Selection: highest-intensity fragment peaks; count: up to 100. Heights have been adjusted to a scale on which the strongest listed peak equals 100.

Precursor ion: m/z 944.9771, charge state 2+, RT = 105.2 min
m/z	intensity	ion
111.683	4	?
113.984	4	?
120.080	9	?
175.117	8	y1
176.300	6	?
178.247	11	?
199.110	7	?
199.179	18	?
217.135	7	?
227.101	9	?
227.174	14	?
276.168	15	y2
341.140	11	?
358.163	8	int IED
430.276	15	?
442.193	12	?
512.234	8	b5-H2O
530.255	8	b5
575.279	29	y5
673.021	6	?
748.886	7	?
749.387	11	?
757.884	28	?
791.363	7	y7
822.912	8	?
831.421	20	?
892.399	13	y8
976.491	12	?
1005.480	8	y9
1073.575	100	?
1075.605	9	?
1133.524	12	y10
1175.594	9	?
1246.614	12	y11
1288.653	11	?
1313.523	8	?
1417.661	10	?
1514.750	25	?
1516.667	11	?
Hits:
* TAIEDILQITTDPSDTR [very high]
Modified residues: none
Molecular formula: C79H133N21O32
Calculated monoisotopic mass: 1887.9426 Da
Backbone bonds with an ion: 9 of 16
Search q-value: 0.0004

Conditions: Recorded for this sample: organism: Saccharomyces cerevisiae. Protein digestion was performed with trypsin. The data were collected using HCD fragmentation.